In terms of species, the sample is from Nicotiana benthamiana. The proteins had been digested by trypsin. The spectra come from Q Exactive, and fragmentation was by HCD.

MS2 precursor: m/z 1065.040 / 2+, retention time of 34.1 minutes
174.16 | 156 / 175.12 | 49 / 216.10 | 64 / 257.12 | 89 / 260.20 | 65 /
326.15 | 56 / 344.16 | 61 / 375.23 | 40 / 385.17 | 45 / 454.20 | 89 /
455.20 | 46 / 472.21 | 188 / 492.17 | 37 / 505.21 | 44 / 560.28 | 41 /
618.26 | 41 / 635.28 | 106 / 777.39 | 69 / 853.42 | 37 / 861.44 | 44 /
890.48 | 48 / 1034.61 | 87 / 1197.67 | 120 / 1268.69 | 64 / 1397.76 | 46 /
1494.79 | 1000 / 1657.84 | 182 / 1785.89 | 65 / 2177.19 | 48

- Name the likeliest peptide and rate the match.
  NTQQYPEAYTYNGIVIVR
Reliability: 99%

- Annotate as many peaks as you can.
  175.12  y1
216.10  b2
257.12  internal QQ
326.15  b3-H2O
344.16  b3
454.20  b4-H2O
455.20  b4-NH3
472.21  b4
618.26  b5-NH3
635.28  b5
1034.61  y9
1197.67  y10
1268.69  y11
1397.76  y12
1494.79  y13
1657.84  y14
1785.89  y15

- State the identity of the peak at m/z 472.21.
  The peak at m/z 472.21 comes from b4, that is, the first 4 residues (NTQQ), charge 1+.